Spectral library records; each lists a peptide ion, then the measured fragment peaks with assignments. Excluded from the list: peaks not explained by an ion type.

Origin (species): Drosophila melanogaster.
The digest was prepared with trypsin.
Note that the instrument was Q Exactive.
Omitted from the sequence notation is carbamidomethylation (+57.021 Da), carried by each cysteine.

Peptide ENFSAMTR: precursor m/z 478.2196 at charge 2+
74.06 4 T immonium
84.04 40 E-H2O immonium
102.06 24 a1
104.05 3 M immonium
112.09 2 R-NH3 immonium
120.08 100 F immonium
158.09 3 y1-NH3
175.12 32 y1
216.10 4 a2
226.08 34 b2-H2O
244.09 23 b2
259.14 8 y2-NH3
276.17 23 y2
373.15 3 b3-H2O
407.21 38 y3
565.28 74 y5
712.34 31 y6
826.39 3 y7
Posterior probability: 99%

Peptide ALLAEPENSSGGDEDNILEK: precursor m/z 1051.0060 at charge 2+
147.11 3 y1
157.13 14 a2
185.13 30 b2
199.11 2 int EP-CO
201.09 6 int AE
227.10 3 int EP
258.15 2 y2-H2O
276.15 3 y2
298.21 33 b3
314.17 11 int LAE
341.14 3 int PEN
341.25 2 a4
369.25 22 b4
389.24 11 y3
427.25 2 int LLAE
428.18 2 int PENS
470.30 10 a5
480.28 2 b5-H2O
498.29 9 b5
502.32 3 y4
616.36 7 y5
793.35 3 y15-H2O++
793.85 3 y15-NH3++
802.36 30 y15++
860.43 8 y7
1032.48 7 y9
1089.50 14 y10
1176.54 15 y11
1263.56 13 y12
1360.57 2 y13-NH3
1377.62 12 y13
1506.67 3 y14
1585.71 3 y15-H2O
1603.71 100 y15
1714.75 6 y16-H2O
1803.79 8 y17
Posterior probability: 90%

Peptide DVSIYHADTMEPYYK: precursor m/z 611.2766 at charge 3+
129.10 15 y1-H2O
130.09 7 y1-NH3
136.08 19 Y immonium
147.11 15 y1
187.11 100 a2
215.10 14 b2
284.12 3 b3-H2O
292.17 1 y2-H2O
310.18 14 y2
372.17 1 int YHA
424.19 1 int PYY
473.25 6 y3
501.24 6 int SIYH
570.29 23 y4
627.78 13 y10++
681.32 4 y5-H2O
699.33 1 y5
709.30 7 y11++
809.37 13 y13++
830.38 3 y6
931.42 4 y7
1046.45 9 y8
1117.49 15 y9
1254.55 5 y10
1417.61 3 y11
Posterior probability: 99%

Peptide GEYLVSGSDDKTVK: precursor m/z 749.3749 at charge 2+
129.10 24 y1-H2O
136.08 57 Y immonium
147.11 15 y1
159.08 4 a2
187.07 11 b2
249.16 14 int YL-CO
277.16 12 int YL
347.23 6 y3
350.13 73 b3
435.22 18 a4
463.22 27 b4
468.73 5 y9++
475.32 6 y4
518.27 4 y10++
574.81 4 y11++
590.35 5 y5
849.43 30 y8
936.46 100 y9
1035.53 52 y10
1148.60 19 y11
Posterior probability: 99%